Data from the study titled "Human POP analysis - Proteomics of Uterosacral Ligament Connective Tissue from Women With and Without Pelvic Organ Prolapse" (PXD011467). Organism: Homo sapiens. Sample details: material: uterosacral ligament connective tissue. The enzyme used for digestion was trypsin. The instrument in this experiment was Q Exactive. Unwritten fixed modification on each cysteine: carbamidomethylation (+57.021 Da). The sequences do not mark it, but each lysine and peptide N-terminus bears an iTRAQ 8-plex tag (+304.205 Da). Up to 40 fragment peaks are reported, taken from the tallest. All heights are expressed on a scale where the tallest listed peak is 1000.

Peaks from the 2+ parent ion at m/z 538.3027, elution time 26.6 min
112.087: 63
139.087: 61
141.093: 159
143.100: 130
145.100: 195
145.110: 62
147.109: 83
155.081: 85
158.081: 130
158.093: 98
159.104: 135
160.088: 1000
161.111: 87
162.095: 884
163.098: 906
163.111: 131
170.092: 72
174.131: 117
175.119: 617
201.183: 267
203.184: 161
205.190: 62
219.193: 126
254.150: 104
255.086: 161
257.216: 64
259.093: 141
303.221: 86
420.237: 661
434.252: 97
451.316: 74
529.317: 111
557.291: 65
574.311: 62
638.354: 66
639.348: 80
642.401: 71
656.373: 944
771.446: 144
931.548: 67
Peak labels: 175.12 y(1), 656.37 y(6), 420.24 b(1), 574.31 b(3), 158.09 y(1)-NH3, 638.35 y(6)-H2O, 639.35 y(6)-NH3, 254.15 internal PGV, 112.09 imm R-NH3
What it could be: {"DPGVLDR": "probable, 85%", "anything else": "unlikely, 15%"}
Modified residues: only the fixed ones; Molecular formula: C39[13C]7H78N13[15N]O15; Monoisotopic mass: 1074.5976 Da; Precursor mass error: -6.3 ppm; Share of listed intensity explained: 31%; Bond coverage: 3 of 6; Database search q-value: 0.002; Protein match: Protein S100-A11 (S100A11, P31949); Species: Homo sapiens; Measured neutral mass: 1074.591 Da